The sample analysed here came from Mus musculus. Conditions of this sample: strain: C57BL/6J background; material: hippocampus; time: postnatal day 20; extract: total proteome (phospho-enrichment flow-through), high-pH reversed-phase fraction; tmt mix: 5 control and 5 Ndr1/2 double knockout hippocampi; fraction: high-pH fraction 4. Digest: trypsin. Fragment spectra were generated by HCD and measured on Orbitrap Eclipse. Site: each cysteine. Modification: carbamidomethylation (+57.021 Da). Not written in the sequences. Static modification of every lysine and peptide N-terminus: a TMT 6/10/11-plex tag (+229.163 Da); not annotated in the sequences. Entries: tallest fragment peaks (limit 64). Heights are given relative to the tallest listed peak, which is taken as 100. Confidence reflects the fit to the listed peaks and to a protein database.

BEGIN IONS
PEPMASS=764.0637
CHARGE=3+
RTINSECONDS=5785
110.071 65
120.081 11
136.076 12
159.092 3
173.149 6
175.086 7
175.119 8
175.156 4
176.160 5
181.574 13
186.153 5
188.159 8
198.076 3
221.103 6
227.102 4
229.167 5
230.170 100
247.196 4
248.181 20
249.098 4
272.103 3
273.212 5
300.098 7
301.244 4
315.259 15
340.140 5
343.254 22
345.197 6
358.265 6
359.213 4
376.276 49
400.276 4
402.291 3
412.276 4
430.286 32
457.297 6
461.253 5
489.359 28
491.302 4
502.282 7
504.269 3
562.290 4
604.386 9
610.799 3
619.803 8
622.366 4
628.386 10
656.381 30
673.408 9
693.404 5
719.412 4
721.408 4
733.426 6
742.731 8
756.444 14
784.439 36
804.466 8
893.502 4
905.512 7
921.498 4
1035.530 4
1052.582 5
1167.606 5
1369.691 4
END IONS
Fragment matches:
immonium H 110.071
immonium F 120.081
immonium W 159.092
int(PE) 227.102
tag ion 230.170
a1 315.259
int(HW[Oxidation]) 340.140
b1 343.254
y1-H2O 358.265
y1 376.276
a2 402.291
b2-H2O 412.276
b2 430.286
b6++ 461.253
y2 489.359
b7++ 562.290
y3 604.386
b8-H2O++ 610.799
b8++ 619.803
a4 628.386
b4 656.381
y4 733.426
a5 756.444
b5 784.439
y5 804.466
a6 893.502
y6 905.512
b6 921.498
y7 1052.582
y8 1167.606
y9 1369.691
Peptide call: ISPEQHW[Oxidation]DFTAEDLK
Posterior probability: 90%
Elemental formula: C98[13C]8H158N22[15N]2O32 | Calculated mass: 2289.1683 Da | Precursor mass error: +0.4 ppm | Share of listed intensity explained: 72% | Bonds covered: 13 of 14 | Protein: Dual specificity mitogen-activated protein kinase kinase 4 (Map2k4, P47809) | Organism: Mus musculus | Neutral mass: 2289.169 Da | Stretches of unproven order: P3-E4